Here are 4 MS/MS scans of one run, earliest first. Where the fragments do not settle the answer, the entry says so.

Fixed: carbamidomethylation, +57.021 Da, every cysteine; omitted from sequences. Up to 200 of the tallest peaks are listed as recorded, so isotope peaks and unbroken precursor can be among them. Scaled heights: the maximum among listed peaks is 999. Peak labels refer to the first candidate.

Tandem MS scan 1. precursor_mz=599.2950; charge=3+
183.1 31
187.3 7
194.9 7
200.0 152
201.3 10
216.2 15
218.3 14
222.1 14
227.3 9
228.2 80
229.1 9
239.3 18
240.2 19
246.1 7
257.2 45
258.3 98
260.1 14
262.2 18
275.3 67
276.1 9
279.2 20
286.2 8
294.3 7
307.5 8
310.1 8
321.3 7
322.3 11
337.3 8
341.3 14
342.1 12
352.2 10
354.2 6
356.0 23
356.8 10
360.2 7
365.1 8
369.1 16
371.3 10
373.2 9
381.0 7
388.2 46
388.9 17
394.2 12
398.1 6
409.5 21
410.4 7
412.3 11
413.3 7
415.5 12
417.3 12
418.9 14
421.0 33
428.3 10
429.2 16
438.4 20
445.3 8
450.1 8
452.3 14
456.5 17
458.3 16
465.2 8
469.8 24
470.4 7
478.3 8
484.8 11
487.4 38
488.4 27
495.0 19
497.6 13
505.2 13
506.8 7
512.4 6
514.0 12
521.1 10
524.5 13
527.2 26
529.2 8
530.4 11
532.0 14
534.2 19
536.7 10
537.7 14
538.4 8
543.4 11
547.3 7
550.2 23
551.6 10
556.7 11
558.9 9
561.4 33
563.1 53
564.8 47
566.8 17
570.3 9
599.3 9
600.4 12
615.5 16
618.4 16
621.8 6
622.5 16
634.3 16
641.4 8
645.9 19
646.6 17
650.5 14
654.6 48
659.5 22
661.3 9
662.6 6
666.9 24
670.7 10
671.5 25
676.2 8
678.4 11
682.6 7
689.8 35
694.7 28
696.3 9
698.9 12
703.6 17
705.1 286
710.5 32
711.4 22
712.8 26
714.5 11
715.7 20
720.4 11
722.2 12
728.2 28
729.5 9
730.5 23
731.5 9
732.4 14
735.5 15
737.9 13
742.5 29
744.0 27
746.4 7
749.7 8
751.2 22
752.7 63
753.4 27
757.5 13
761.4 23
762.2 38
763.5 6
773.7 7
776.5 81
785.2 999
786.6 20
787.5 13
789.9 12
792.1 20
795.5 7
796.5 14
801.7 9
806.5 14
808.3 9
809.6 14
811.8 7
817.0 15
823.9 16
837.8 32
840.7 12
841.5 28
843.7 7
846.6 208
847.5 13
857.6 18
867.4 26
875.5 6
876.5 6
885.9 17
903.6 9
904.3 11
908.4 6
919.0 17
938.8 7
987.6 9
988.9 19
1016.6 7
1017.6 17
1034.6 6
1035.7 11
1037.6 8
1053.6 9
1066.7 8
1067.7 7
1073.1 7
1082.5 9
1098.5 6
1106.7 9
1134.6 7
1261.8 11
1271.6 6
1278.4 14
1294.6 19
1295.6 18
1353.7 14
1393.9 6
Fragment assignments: 200.0 a2 | 228.2 b2 | 257.2 y2-18 | 258.3 y2-17 | 275.3 y2 | 388.2 b3 | 438.4 y7^2+ | 487.4 y4 | 654.6 y10^2+ | 705.1 y11^2+ | 761.4 b12^2+ | 785.2 y12^2+ | 841.5 y13^2+
Putative IDs: {"NLCTW(diox)TILM(ox)KPDQK": 0.70}

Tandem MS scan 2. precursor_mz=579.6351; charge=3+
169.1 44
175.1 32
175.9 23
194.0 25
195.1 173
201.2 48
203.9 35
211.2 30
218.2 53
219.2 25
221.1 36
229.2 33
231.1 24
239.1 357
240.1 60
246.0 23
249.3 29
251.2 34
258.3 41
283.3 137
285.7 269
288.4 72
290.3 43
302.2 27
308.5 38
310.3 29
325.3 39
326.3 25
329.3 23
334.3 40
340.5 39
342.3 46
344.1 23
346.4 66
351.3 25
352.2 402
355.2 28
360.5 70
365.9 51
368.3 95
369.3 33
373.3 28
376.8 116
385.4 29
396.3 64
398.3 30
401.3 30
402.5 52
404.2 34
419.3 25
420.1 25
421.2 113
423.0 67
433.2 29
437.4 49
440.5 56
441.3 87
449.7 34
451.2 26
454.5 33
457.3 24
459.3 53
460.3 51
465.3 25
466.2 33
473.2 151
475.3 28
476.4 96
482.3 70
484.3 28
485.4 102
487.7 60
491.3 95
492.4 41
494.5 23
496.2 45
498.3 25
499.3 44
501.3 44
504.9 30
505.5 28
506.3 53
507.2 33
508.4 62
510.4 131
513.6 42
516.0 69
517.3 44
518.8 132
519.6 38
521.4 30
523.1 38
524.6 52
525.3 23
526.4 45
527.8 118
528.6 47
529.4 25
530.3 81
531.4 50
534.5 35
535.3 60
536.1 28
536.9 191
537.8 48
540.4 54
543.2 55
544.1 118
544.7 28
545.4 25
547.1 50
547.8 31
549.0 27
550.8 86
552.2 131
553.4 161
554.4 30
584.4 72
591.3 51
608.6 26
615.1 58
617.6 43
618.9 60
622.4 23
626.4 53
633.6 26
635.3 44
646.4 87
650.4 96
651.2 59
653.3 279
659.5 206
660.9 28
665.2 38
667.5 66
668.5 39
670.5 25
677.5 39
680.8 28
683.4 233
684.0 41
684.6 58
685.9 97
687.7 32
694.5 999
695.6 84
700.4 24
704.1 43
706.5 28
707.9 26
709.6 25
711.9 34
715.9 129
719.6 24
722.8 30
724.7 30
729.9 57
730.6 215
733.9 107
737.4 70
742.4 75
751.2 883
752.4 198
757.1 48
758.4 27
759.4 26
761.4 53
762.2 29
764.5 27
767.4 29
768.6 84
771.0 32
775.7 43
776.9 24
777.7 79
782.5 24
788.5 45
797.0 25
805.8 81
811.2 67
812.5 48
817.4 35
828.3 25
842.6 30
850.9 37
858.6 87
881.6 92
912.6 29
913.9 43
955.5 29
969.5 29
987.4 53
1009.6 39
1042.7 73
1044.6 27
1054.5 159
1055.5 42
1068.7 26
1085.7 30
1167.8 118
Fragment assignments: 175.1 y1 | 285.7 y5^2+ | 421.2 b4-17 | 473.2 y4 | 518.8 b10-18^2+ | 527.8 b10^2+ | 552.2 y5-18 | 553.4 y5-17 | 554.4 y5-17 13C | 650.4 y12^2+ or b6 | 659.5 b13-18^2+ | 683.4 y6 | 737.4 b7 | 812.5 y7 | 1054.5 b10 | 1055.5 b10 13C
Putative IDs: {"DNAHLVSSTELPANLR": 0.99}
Mass error: -1.1 ppm

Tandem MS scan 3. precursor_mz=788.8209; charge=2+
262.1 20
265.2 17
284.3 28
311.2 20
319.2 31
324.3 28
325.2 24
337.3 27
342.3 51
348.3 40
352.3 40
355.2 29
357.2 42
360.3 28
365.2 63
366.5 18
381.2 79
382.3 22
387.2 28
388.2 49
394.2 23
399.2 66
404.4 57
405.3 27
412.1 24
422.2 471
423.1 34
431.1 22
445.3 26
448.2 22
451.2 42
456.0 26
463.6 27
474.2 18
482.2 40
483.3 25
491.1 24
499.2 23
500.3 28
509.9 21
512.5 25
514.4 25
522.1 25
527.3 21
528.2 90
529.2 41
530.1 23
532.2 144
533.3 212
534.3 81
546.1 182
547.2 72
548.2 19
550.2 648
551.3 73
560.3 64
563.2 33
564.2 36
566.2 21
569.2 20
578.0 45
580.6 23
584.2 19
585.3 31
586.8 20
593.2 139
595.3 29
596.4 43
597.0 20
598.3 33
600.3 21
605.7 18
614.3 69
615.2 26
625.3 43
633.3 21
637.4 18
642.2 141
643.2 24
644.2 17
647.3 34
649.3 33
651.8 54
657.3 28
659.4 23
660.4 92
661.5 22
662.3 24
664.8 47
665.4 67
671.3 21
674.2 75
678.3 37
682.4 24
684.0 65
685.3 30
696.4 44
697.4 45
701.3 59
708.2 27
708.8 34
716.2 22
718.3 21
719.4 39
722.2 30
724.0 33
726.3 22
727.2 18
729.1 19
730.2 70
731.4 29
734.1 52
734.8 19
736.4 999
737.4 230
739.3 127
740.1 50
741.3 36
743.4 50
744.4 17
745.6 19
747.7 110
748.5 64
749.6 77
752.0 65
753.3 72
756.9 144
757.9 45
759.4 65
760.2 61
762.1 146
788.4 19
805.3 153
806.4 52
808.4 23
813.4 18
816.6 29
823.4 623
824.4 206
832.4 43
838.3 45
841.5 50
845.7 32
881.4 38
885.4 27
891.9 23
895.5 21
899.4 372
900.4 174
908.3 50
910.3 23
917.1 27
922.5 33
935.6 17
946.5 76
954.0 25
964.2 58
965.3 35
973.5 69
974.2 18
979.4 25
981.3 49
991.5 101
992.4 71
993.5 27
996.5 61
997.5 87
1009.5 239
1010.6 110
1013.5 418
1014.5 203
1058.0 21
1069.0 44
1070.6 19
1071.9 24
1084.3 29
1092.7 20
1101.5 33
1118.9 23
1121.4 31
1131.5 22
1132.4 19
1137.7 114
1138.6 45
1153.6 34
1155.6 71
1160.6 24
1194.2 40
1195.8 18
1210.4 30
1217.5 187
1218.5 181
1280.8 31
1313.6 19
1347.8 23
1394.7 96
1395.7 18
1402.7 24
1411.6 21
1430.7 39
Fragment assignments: 342.3 b3-18 | 365.2 y2 | 399.2 b4-18 | 422.2 y3 | 423.1 y3 13C | 532.2 y4-18 | 533.3 y4-17 | 534.3 y4-17 13C | 546.1 b5-18 | 547.2 b5-18 13C | 550.2 y4 | 551.3 y4 13C | 564.2 b5 | 660.4 b6-18 | 661.5 b6-18 13C | 678.3 b6 | 718.3 y5-18 | 719.4 y5-17 | 736.4 y5 | 737.4 y5 13C | 823.4 b7-18 | 824.4 b7-18 13C | 899.4 y6 | 900.4 y6 13C | 1009.5 b8-18 | 1010.6 b8-18 13C | 1013.5 y7 | 1014.5 y7 13C | 1155.6 b9 | 1217.5 y9 | 1218.5 y9 13C
Putative IDs: {"ETEGM(ox)NYWQGW(diox)K": 0.90}
Mass error: -1.8 ppm

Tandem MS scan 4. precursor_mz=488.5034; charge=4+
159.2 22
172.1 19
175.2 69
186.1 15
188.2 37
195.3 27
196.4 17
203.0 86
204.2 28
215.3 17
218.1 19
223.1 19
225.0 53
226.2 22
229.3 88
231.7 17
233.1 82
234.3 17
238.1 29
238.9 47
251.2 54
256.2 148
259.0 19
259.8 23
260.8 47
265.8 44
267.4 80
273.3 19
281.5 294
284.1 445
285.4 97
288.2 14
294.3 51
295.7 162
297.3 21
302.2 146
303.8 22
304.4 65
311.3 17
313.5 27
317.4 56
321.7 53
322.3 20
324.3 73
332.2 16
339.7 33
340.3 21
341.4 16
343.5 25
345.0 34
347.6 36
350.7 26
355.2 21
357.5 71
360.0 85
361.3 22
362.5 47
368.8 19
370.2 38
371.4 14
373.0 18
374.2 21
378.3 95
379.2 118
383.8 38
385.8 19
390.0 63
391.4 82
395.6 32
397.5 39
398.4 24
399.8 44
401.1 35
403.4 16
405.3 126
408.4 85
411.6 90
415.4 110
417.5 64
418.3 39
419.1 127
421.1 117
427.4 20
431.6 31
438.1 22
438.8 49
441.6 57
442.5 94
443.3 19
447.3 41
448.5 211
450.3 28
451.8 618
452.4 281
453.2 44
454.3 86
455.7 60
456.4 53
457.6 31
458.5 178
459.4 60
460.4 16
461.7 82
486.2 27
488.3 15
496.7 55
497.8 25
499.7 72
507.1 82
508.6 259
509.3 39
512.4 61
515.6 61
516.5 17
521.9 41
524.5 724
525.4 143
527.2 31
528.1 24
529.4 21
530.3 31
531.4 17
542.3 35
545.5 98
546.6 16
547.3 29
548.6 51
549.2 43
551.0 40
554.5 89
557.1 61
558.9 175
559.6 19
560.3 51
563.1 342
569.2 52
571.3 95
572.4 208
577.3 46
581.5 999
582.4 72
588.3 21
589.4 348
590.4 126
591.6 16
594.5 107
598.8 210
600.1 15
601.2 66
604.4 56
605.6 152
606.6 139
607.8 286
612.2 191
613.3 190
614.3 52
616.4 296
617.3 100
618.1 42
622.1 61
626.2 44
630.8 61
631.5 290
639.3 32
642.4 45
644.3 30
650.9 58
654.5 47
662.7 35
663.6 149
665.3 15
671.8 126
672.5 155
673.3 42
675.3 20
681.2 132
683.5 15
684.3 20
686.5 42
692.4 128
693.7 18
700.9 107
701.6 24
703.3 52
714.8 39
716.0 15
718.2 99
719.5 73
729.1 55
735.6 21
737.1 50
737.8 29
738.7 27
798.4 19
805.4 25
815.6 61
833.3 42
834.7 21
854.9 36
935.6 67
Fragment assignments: 175.2 y1 | 233.1 b2-18 | 251.2 b2 | 360.0 b7^2+ | 379.2 b4 | 451.8 y7^2+ | 508.6 y8^2+ | 524.5 b10^2+ or y13^3+ | 558.9 y9^2+ | 571.3 b6-18 | 589.4 b6 | 590.4 b6 13C | 616.4 y10^2+ | 642.4 y5 | 681.2 y11^2+ | 833.3 b8
Putative IDs: {"IHAGPLEDTLFLNHSER via the M+2 peak": 0.99}

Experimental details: organism=Sus scrofa domesticus. Peptides were generated by digestion with trypsin. Fragmentation by CID; spectra measured on LTQ Orbitrap Velos. The fragment scans are low resolution (about ±0.5 m/z).